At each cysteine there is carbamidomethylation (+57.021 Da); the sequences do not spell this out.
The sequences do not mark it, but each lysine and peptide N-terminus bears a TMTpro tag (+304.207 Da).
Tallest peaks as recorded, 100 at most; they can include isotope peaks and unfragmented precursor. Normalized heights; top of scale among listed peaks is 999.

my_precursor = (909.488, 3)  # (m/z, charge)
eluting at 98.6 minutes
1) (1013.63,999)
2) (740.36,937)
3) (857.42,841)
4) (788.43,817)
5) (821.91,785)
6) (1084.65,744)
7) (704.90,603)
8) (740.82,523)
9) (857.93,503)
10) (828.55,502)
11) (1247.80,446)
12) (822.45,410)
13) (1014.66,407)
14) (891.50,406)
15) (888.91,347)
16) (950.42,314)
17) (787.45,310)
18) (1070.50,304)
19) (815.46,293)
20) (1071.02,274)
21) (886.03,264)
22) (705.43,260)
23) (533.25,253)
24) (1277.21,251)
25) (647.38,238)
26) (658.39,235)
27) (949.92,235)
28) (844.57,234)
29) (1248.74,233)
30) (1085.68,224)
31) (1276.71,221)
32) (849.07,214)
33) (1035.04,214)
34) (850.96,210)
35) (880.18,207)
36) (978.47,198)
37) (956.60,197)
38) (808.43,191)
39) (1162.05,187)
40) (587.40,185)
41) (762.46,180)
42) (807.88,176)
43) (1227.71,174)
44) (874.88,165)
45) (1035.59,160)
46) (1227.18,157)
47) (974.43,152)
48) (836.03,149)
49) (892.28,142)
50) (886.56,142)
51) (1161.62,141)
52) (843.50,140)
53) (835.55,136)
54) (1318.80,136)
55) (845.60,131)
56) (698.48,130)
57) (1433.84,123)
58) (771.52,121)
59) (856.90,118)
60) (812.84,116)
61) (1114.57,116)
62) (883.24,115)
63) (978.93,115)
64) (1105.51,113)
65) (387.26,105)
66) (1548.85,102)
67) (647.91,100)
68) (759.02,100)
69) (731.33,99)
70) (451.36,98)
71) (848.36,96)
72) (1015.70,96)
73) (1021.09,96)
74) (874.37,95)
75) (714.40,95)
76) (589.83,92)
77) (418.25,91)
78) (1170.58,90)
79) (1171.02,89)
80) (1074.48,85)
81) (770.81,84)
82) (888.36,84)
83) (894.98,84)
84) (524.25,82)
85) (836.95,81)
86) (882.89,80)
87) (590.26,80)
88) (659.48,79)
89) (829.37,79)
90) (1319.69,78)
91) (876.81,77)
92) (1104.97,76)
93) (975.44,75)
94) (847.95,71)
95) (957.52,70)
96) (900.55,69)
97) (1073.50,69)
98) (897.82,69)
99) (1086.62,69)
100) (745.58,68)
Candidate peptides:
  VFFHTEIDDAYAGQGLASILVR - secure
PTMs: only the fixed ones | Calculated monoisotopic mass: 2725.4400 Da | Intensity explained: 51% | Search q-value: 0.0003 | Organism: Streptomyces formicae | Neutral mass: 2725.442 Da | Residues whose order the peaks leave open: V1-F3, T5-I7, S18-I19
Peak assignments:
y3 +LVR: 387.26
y5 +SI: 587.40
y6 +A: 658.39
y7 +L: 771.52
y8 +G: 828.55
y9 +Q: 956.60
y10 +G: 1013.63
y11 +A: 1084.65
y12 +Y: 1247.80
y13 +A: 1318.80
y14 +D: 1433.84
y15 +D: 1548.85
b3 +VFF: 698.48
b4 +H: 835.55
b4²⁺: 418.25
b7²⁺ +TEI: 589.83
b8²⁺ +D: 647.38
b9²⁺ +D: 704.90
b10²⁺ +A: 740.36
b11²⁺ +Y: 821.91
b12²⁺ +A: 857.42
b13²⁺ +G: 886.03
b14²⁺ +Q: 950.42
b15²⁺ +G: 978.47
b16²⁺ +L: 1035.04
b17²⁺ +A: 1070.50
b19²⁺ +SI: 1170.58
b20²⁺ +L: 1227.18
b21²⁺ +V: 1276.71
b13-H2O²⁺: 876.81
b18-H2O²⁺: 1104.97
b6²⁺ or b2-H2O: 533.25
y6 13C: 659.48
y8 13C: 829.37
y9 13C: 957.52
y10 13C: 1014.66
y11 13C: 1085.68
y12 13C: 1248.74
y13 13C: 1319.69

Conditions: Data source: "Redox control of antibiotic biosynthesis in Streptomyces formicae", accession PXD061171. The sample analysed here came from Streptomyces formicae. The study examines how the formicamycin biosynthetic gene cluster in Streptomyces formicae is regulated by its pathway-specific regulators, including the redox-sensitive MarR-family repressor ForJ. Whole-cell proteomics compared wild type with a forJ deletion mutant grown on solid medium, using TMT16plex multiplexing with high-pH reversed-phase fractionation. Experimental condition: material: whole-cell biomass; medium: SFM agar; time: 5 days growth. Proteins were cut into peptides with trypsin. Run on Orbitrap Eclipse, fragmented with CID. The fragment scans are low resolution (about ±0.5 m/z).